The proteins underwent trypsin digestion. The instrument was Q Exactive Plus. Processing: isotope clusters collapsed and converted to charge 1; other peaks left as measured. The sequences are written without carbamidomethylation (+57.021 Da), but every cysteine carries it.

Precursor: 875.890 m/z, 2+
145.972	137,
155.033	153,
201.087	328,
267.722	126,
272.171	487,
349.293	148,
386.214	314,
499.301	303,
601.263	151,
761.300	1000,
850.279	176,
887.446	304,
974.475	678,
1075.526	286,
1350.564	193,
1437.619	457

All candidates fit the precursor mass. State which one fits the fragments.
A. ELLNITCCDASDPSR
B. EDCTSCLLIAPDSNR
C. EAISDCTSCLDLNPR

C, peptide EAISDCTSCLDLNPR. Compare the matched b and y ions: 0 for A, 0 for B and 9 for C.

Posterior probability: 99%
Ions assigned: {"y8": 974.475, "y2": 272.171, "y12": 1437.619, "b2": 201.087, "y3": 386.214, "y7": 887.446, "y4": 499.301, "y9": 1075.526, "y11": 1350.564}